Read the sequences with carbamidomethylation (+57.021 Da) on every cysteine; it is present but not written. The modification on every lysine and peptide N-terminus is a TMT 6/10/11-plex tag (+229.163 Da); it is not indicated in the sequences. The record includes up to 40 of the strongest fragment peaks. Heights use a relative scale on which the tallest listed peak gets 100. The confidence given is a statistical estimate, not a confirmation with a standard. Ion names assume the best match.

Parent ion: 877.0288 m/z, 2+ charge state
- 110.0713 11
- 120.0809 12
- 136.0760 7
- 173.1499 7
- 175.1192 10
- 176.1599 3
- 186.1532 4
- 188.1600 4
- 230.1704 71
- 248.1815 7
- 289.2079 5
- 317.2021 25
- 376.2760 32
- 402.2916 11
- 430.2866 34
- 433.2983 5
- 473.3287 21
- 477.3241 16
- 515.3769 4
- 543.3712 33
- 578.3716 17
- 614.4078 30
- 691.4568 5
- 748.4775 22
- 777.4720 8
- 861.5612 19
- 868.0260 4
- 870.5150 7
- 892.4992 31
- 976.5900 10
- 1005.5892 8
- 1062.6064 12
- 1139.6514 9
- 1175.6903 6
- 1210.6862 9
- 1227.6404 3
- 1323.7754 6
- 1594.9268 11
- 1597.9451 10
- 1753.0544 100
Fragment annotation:
imm Y 136.0760
cleaved tag 230.1704
a1 289.2079
b1 317.2021
y1 376.2760
a2 402.2916
b2 430.2866
y2 477.3241
a3 515.3769
b3 543.3712
y3 578.3716
b4 614.4078
y4 691.4568
y5 748.4775
b5 777.4720
y6 861.5612
precursor-H2O++ 868.0260
b6 892.4992
y7 976.5900
b7 1005.5892
b8 1062.6064
y8 1139.6514
b9 1175.6903
y9 1210.6862
y10 1323.7754
precursor 1753.0544
Best hit: SLLAYDLGLTTK - 99%
Molecular formula: C75[13C]8H139N15[15N]2O23
Monoisotopic mass: 1752.0439 Da
Mass error: -0.5 ppm
Explained intensity: 82%
Bonds covered: 11 of 11
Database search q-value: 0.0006
Protein: Myeloid cell nuclear differentiation antigen (MNDA, P41218)
Protein's organism: Homo sapiens
Precursor neutral mass: 1752.043 Da

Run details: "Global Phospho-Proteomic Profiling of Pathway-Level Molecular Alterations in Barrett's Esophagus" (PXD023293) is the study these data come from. The specimen is from Homo sapiens. Pilot study mapping proteome and phosphoproteome changes in Barrett's esophagus lesions versus paired adjacent normal squamous tissue and biopsies from non-Barrett's patients. Two cohorts of ten biopsies each (discovery, deeply fractionated; validation, shallow) were TMT-multiplexed, with phosphopeptide enrichment. Experimental condition: material: esophageal biopsy; multiplexed: Barrett's esophagus, paired adjacent normal and non-Barrett's control biopsies. Digestion of the proteins employed trypsin. What were the spectra measured on? Q Exactive HF-X. Fragment peaks have been charge-reduced to 1+ wherever their charge could be determined.